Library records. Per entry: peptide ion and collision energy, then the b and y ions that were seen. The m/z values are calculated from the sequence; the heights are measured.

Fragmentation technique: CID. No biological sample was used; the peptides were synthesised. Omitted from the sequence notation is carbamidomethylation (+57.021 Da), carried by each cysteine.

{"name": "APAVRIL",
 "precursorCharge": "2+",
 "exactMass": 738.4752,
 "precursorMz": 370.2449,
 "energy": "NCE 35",
 "mz_array": [132.102, 169.097, 240.134, 286.200, 304.698, 334.726, 339.203, 401.287, 495.304, 500.355, 571.393, 608.388, 668.445],
 "intensity_array": [2, 14, 5, 6, 6, 100, 5, 6, 1, 10, 46, 4, 2],
 "assignment": ["y(1)+", "b(2)+", "b(3)+", "y(5)++", "b(6)++", "y(6)++", "b(4)+", "y(3)+", "b(5)+", "y(4)+", "y(5)+", "b(6)+", "y(6)+"]}

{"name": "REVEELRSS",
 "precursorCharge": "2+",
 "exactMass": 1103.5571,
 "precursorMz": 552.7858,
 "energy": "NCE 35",
 "mz_array": [193.082, 286.151, 349.183, 385.219, 456.749, 462.267, 474.735, 500.265, 514.262, 591.310, 643.305, 720.352, 756.389, 819.421, 948.463],
 "intensity_array": [3, 4, 2, 4, 53, 94, 2, 13, 32, 18, 100, 5, 17, 16, 13],
 "assignment": ["y(2)+", "b(2)+", "y(3)+", "b(3)+", "b(7)++", "y(4)+", "y(8)++", "b(8)++", "b(4)+", "y(5)+", "b(5)+", "y(6)+", "b(6)+", "y(7)+", "y(8)+"]}

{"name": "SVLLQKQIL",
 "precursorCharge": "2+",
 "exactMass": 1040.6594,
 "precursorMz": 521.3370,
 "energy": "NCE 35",
 "mz_array": [187.108, 245.186, 300.192, 373.245, 399.248, 413.276, 428.287, 455.790, 477.821, 501.340, 541.334, 629.398, 669.429, 742.482, 797.488, 855.566, 910.572],
 "intensity_array": [7, 9, 14, 3, 25, 14, 22, 100, 4, 15, 8, 19, 7, 15, 48, 16, 22],
 "assignment": ["b(2)+", "y(2)+", "b(3)+", "y(3)+", "b(7)++", "b(4)+", "y(7)++", "b(8)++", "y(8)++", "y(4)+", "b(5)+", "y(5)+", "b(6)+", "y(6)+", "b(7)+", "y(7)+", "b(8)+"]}

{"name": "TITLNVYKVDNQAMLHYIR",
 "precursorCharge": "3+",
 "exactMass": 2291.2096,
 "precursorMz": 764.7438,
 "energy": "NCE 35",
 "mz_array": [288.203, 294.666, 316.187, 416.729, 429.271, 451.266, 452.247, 516.276, 543.314, 573.298, 574.322, 588.325, 630.811, 642.382, 680.346, 695.372, 701.409, 730.891, 744.393, 796.411, 825.925, 832.450, 852.953, 875.459, 903.487, 921.483, 932.480, 933.540, 989.022, 1031.546, 1032.609, 1039.546, 1059.556, 1145.588, 1147.636, 1260.615, 1261.679, 1359.684],
 "intensity_array": [2, 2, 4, 2, 1, 7, 4, 1, 2, 8, 2, 15, 4, 4, 6, 5, 12, 7, 8, 2, 34, 14, 1, 14, 10, 4, 44, 13, 24, 18, 5, 100, 4, 3, 5, 2, 2, 2],
 "assignment": ["y(2)+", "y(4)++", "b(3)+", "y(6)++", "b(4)+", "y(3)+", "y(7)++", "y(8)++", "b(5)+", "y(9)++", "b(10)++", "y(4)+", "y(10)++", "b(6)+", "y(11)++", "b(12)++", "y(5)+", "b(13)++", "y(12)++", "b(14)++", "y(13)++", "y(6)+", "b(15)++", "y(14)++", "y(7)+", "b(16)++", "y(15)++", "b(8)+", "y(16)++", "y(8)+", "b(9)+", "y(17)++", "b(18)++", "y(9)+", "b(10)+", "y(10)+", "b(11)+", "y(11)+"]}